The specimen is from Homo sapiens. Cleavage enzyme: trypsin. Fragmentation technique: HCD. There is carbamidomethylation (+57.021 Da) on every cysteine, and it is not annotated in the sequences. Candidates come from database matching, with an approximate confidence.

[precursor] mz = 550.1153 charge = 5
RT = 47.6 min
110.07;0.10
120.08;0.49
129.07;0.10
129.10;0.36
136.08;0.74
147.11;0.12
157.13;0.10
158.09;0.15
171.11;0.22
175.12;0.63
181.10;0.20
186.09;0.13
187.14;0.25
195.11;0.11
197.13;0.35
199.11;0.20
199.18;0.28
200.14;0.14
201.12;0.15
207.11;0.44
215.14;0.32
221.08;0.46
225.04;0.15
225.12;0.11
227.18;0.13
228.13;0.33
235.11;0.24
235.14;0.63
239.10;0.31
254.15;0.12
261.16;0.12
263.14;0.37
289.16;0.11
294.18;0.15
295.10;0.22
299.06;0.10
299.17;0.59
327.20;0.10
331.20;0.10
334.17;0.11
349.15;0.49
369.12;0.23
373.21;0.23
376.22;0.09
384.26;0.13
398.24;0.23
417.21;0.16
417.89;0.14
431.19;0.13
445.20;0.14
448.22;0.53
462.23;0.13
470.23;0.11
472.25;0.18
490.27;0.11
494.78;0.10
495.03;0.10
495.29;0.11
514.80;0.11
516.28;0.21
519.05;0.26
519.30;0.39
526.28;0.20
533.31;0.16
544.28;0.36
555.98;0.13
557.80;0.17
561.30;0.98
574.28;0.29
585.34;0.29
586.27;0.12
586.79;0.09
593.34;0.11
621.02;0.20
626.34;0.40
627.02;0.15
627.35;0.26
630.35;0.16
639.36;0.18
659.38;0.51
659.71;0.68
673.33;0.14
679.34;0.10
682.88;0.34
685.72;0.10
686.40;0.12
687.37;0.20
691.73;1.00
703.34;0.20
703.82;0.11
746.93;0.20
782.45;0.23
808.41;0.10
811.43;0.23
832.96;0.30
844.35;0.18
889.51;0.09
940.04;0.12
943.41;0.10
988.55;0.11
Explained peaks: [(175.12, "y1"), (472.25, "y4"), (585.34, "y5"), (811.43, "y7"), (557.80, "y9++"), (626.34, "y10++"), (417.89, "y10+++"), (682.88, "y11++"), (746.93, "y12++"), (782.45, "y13++"), (832.96, "y14++"), (889.51, "y15++"), (593.34, "y15+++"), (940.04, "y16++"), (627.02, "y16+++"), (988.55, "y17++"), (659.38, "y17+++"), (691.73, "y18+++"), (263.14, "b2"), (376.22, "b3"), (490.27, "b4"), (561.30, "b5"), (158.09, "y1-NH3"), (544.28, "b5-NH3"), (235.14, "a2"), (533.31, "a5"), (299.17, "INA internal"), (327.20, "VIN internal"), (398.24, "VINA internal"), (110.07, "immonium H"), (120.08, "immonium F"), (136.08, "immonium Y"), (627.35, "y16+++ isotope"), (659.71, "y17+++ isotope")]
Peptide call: YVINAIPPTLTAKIHFRPELPAER, probability 0.99
Modified residues: none | Formula: C128H204N34O33 | Theoretical neutral mass: 2745.5330 Da | Precursor error: +2.6 ppm | Cleavages seen: 18 of 23 | Neutral mass: 2745.540 Da | Order not shown by the fragments: Y1-V2, F16-R17, P18-E19, P21-E23